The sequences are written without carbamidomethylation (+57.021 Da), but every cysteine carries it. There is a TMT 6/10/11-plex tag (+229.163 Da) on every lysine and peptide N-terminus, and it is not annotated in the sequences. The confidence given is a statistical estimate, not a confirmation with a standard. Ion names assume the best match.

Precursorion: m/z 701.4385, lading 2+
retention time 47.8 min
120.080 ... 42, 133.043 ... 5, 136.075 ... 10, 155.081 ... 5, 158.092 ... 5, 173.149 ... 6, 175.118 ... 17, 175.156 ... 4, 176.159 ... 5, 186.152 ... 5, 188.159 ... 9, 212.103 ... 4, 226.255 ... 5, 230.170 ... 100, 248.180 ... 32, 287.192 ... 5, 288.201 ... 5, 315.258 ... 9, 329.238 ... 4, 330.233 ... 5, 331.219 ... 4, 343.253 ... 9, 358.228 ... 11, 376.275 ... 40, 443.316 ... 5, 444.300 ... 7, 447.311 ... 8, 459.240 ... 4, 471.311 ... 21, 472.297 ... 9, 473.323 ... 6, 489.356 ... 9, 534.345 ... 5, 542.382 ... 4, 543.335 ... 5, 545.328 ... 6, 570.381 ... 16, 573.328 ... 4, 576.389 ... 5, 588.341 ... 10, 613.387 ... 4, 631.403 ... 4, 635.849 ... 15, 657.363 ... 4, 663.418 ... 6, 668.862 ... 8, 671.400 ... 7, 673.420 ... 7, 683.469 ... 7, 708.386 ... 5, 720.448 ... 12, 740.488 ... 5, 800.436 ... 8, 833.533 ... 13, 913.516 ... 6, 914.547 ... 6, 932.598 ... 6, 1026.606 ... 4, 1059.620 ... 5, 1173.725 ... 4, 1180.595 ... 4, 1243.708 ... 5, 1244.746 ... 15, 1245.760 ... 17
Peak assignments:
y(1) 376.275
y(2) 489.356
y(7) 1059.620
b(1) 343.253
b(2) 472.297
b(3) 543.335
b(4) 671.400
b(5) 800.436
b(6) 913.516
b(7) 1026.606
a(1) 315.258
a(2) 444.300
intact tag 230.170
Plausible peptides: {"IEAQELLK": "almost certain, 99%"}
Modifications: only the fixed ones
Calculated mass: 1400.8645 Da
Mass error: -1.4 ppm
Explained intensity: 34%
Backbone bonds with an ion: 7 of 7
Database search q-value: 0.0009
Protein's organism: Homo sapiens
Observed mass: 1400.862 Da

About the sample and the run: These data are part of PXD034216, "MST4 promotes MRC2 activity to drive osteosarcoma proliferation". In terms of species, the sample is from Homo sapiens. Sample conditions: strain: SaOS-2; material: osteosarcoma cells; tmt mix: MST4 overexpression and empty vector control, three replicates each. Protease for the digest: trypsin. The measurements used Orbitrap Fusion as the mass spectrometer and HCD for fragmentation.